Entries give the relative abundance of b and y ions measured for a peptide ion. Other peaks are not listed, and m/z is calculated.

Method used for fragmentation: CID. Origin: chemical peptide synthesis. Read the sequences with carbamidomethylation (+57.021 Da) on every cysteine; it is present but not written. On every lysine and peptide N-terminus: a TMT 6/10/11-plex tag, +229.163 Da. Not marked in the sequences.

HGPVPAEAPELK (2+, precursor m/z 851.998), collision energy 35
367.229 : 34% (b1+)
376.276 : 19% (y1+)
424.251 : 16% (b2+)
489.360 : 25% (y2+)
521.303 : 2% (b3+)
542.316 : 9% (y8++)
591.850 : 3% (y9++)
607.822 : 2% (b10++)
618.402 : 3% (y3+)
620.372 : 60% (b4+)
668.887 : 6% (y11++)
715.455 : 56% (y4+)
717.424 : 2% (b5+)
786.492 : 46% (y5+)
788.462 : 13% (b6+)
915.535 : 12% (y6+)
917.504 : 34% (b7+)
986.572 : 4% (y7+)
988.541 : 27% (b8+)
1083.625 : 100% (y8+)
1085.594 : 2% (b9+)
1182.693 : 2% (y9+)
1214.637 : 18% (b10+)
1279.746 : 32% (y10+)
1327.721 : 14% (b11+)
1336.767 : 65% (y11+)

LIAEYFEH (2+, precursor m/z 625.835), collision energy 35
285.119 : 7% (y2+)
343.254 : 6% (b1+)
432.188 : 7% (y3+)
456.338 : 8% (b2+)
527.375 : 10% (b3+)
595.251 : 48% (y4+)
656.418 : 30% (b4+)
724.294 : 2% (y5+)
795.331 : 3% (y6+)
819.481 : 36% (b5+)
908.415 : 5% (y7+)
966.550 : 35% (b6+)
1095.592 : 100% (b7+)

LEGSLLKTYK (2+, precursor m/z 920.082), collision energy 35
343.254 : 17% (b1+)
376.276 : 29% (y1+)
472.297 : 37% (b2+)
529.318 : 8% (b3+)
539.339 : 27% (y2+)
555.868 : 7% (y5++)
600.392 : 14% (b7++)
612.410 : 6% (y6++)
616.350 : 24% (b4+)
640.387 : 50% (y3+)
650.916 : 13% (b8++)
655.926 : 5% (y7++)
684.437 : 69% (y8++)
729.434 : 29% (b5+)
732.447 : 16% (b9++)
748.958 : 18% (y9++)
842.518 : 100% (b6+)
997.645 : 50% (y4+)
1110.729 : 36% (y5+)
1199.776 : 48% (b7+)
1223.813 : 17% (y6+)
1300.824 : 18% (b8+)
1310.845 : 13% (y7+)
1367.866 : 57% (y8+)
1463.887 : 21% (b9+)
1496.909 : 36% (y9+)

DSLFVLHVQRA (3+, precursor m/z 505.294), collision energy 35
237.145 : 3% (y4++)
246.156 : 3% (y2+)
305.675 : 55% (y5++)
345.197 : 3% (b1+)
362.217 : 17% (y6++)
374.215 : 37% (y3+)
411.751 : 7% (y7++)
432.229 : 2% (b2+)
473.283 : 82% (y4+)
485.285 : 8% (y8++)
521.300 : 48% (b7++)
545.313 : 22% (b3+)
570.834 : 22% (b8++)
585.343 : 3% (y10++)
610.342 : 100% (y5+)
634.864 : 9% (b9++)
692.382 : 65% (b4+)
723.426 : 31% (y6+)
791.450 : 65% (b5+)
822.494 : 5% (y7+)
904.534 : 44% (b6+)

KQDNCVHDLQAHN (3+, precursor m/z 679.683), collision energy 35
270.120 : 9% (y2+)
341.157 : 5% (y3+)
358.247 : 4% (b2++)
415.760 : 32% (b3++)
417.696 : 2% (y7++)
467.230 : 1% (y8++)
469.215 : 2% (y4+)
472.782 : 4% (b4++)
547.246 : 8% (y9++)
552.797 : 11% (b5++)
582.299 : 15% (y5+)
587.428 : 6% (b1+)
602.331 : 16% (b6++)
604.267 : 4% (y10++)
661.781 : 35% (y11++)
670.861 : 9% (b7++)
697.326 : 5% (y6+)
715.487 : 2% (b2+)
728.374 : 96% (b8++)
784.916 : 37% (b9++)
830.514 : 11% (b3+)
834.385 : 10% (y7+)
848.946 : 75% (b10++)
884.464 : 100% (b11++)
933.454 : 10% (y8+)
944.557 : 5% (b4+)
952.994 : 11% (b12++)
1203.656 : 4% (b6+)
1207.527 : 5% (y10+)

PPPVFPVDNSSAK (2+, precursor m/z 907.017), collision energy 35
327.223 : 3% (b1+)
376.276 : 29% (y1+)
447.313 : 10% (y2+)
475.261 : 2% (y7++)
523.788 : 2% (y8++)
534.345 : 8% (y3+)
597.322 : 2% (y9++)
620.397 : 36% (b4+)
621.377 : 14% (y4+)
646.856 : 2% (y10++)
695.382 : 3% (y11++)
735.420 : 100% (y5+)
743.909 : 27% (y12++)
767.465 : 76% (b5+)
850.447 : 18% (y6+)
864.518 : 2% (b6+)
949.515 : 3% (y7+)
963.586 : 12% (b7+)
1046.568 : 100% (y8+)
1078.613 : 83% (b8+)
1192.656 : 11% (b9+)
1193.636 : 50% (y9+)
1279.688 : 6% (b10+)
1292.705 : 5% (y10+)
1366.720 : 6% (b11+)
1389.758 : 27% (y11+)
1437.758 : 16% (b12+)
1486.810 : 88% (y12+)

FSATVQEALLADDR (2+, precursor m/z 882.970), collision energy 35
290.146 : 56% (y2+)
377.239 : 31% (b1+)
387.211 : 2% (y7++)
405.173 : 6% (y3+)
464.271 : 31% (b2+)
476.210 : 12% (y4+)
535.308 : 31% (b3+)
565.296 : 3% (y10++)
589.294 : 28% (y5+)
636.355 : 54% (b4+)
651.338 : 2% (y12++)
694.854 : 9% (y13++)
702.378 : 25% (y6+)
735.424 : 54% (b5+)
773.415 : 76% (y7+)
863.482 : 53% (b6+)
902.458 : 28% (y8+)
992.525 : 67% (b7+)
1030.516 : 43% (y9+)
1063.562 : 75% (b8+)
1129.585 : 38% (y10+)
1176.646 : 70% (b9+)
1230.632 : 46% (y11+)
1289.730 : 43% (b10+)
1301.670 : 31% (y12+)
1360.767 : 20% (b11+)
1388.702 : 75% (y13+)
1475.794 : 100% (b12+)
1590.821 : 61% (b13+)

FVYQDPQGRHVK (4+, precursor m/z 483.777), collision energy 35
350.884 : 100% (y7+++)
376.276 : 6% (y1+)
377.239 : 3% (b1+)
384.756 : 4% (y4++)
413.266 : 10% (y5++)
431.912 : 3% (y9+++)
475.344 : 7% (y2+)
476.307 : 24% (b2+)
477.296 : 15% (y6++)
519.611 : 4% (b11+++)
525.822 : 54% (y7++)
583.336 : 20% (y8++)
639.370 : 22% (b3+)
647.365 : 8% (y9++)
660.849 : 1% (b9++)
729.378 : 5% (b10++)
767.429 : 3% (b4+)
768.504 : 1% (y4+)
882.456 : 16% (b5+)

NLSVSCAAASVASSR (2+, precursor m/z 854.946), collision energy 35
262.151 : 1% (y2+)
344.213 : 48% (b1+)
349.183 : 4% (y3+)
420.220 : 9% (y4+)
457.297 : 38% (b2+)
519.289 : 7% (y5+)
544.329 : 53% (b3+)
606.321 : 15% (y6+)
626.801 : 6% (y13++)
643.398 : 38% (b4+)
677.358 : 21% (y7+)
683.343 : 1% (y14++)
730.430 : 22% (b5+)
748.395 : 21% (y8+)
819.432 : 26% (y9+)
890.460 : 14% (b6+)
961.497 : 27% (b7+)
979.463 : 27% (y10+)
1032.535 : 30% (b8+)
1066.495 : 100% (y11+)
1103.572 : 25% (b9+)
1165.563 : 41% (y12+)
1190.604 : 13% (b10+)
1252.595 : 77% (y13+)
1289.672 : 2% (b11+)
1360.709 : 9% (b12+)
1365.679 : 31% (y14+)
1447.741 : 2% (b13+)
1534.773 : 6% (b14+)

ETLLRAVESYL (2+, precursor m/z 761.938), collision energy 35
295.165 : 5% (y2+)
359.213 : 14% (b1+)
421.768 : 17% (b5++)
457.287 : 8% (b6++)
460.260 : 8% (b2+)
475.769 : 1% (y8++)
506.821 : 16% (b7++)
511.240 : 1% (y4+)
532.311 : 2% (y9++)
571.343 : 88% (b8++)
573.345 : 17% (b3+)
582.835 : 5% (y10++)
610.308 : 2% (y5+)
614.859 : 41% (b9++)
681.345 : 13% (y6+)
686.429 : 16% (b4+)
696.390 : 100% (b10++)
837.446 : 8% (y7+)
842.530 : 6% (b5+)
913.567 : 3% (b6+)
950.531 : 11% (y8+)
1012.635 : 8% (b7+)
1063.615 : 9% (y9+)
1141.678 : 10% (b8+)
1164.662 : 26% (y10+)
1228.710 : 8% (b9+)
1391.773 : 2% (b10+)

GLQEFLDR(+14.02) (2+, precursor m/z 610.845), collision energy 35
189.135 : 18% (y1+)
287.192 : 7% (b1+)
304.162 : 1% (y2+)
400.276 : 8% (b2+)
417.246 : 2% (y3+)
528.334 : 12% (b3+)
564.314 : 24% (y4+)
657.377 : 34% (b4+)
693.357 : 5% (y5+)
804.445 : 26% (b5+)
821.415 : 8% (y6+)
917.529 : 18% (b6+)
934.499 : 7% (y7+)
1032.556 : 100% (b7+)